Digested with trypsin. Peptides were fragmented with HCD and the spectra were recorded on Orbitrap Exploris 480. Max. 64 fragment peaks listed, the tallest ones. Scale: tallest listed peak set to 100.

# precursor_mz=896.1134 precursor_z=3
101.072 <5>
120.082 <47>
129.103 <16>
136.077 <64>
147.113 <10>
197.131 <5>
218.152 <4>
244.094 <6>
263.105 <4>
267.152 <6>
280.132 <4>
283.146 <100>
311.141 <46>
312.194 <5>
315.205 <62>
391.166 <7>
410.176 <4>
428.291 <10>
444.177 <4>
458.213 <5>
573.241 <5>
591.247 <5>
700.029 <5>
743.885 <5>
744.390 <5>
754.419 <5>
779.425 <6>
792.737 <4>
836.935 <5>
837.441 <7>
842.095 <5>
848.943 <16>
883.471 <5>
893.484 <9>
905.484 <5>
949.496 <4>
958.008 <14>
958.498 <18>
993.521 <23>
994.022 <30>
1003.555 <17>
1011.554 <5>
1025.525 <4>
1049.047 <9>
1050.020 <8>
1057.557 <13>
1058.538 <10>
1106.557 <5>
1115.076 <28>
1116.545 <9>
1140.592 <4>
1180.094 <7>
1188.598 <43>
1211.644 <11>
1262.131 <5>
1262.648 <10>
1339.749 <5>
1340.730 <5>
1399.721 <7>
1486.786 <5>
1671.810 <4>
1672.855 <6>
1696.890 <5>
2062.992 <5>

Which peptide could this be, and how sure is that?
YFFDQAELDAFKAEKEYYLPAK
Assignment confidence: high, 99%

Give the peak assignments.
* 101.072 = immonium Q
* 120.082 = immonium F
* 129.103 = y1-H2O
* 136.077 = immonium Y
* 147.113 = y1
* 218.152 = y2
* 244.094 = int DQ
* 263.105 = int FD
* 283.146 = a2
* 311.141 = b2
* 315.205 = y3
* 391.166 = int FDQ
* 410.176 = int FFD
* 428.291 = y4
* 444.177 = int DQAE
* 458.213 = b3
* 573.241 = b4
* 754.419 = y6
* 779.425 = y13²⁺
* 792.737 = y20³⁺
* 836.935 = y14²⁺
* 837.441 = y14²⁺ M+1
* 883.471 = y7
* 893.484 = y15²⁺
* 949.496 = y16-NH3²⁺
* 958.008 = y16²⁺
* 993.521 = y17²⁺
* 994.022 = y17²⁺ M+1
* 1011.554 = y8
* 1049.047 = y18-NH3²⁺
* 1057.557 = y18²⁺
* 1106.557 = y19-NH3²⁺
* 1115.076 = y19²⁺
* 1140.592 = y9
* 1180.094 = y20-NH3²⁺
* 1188.598 = y20²⁺
* 1211.644 = y10
* 1262.131 = y21²⁺
* 1339.749 = y11
* 1486.786 = y12
* 1672.855 = y14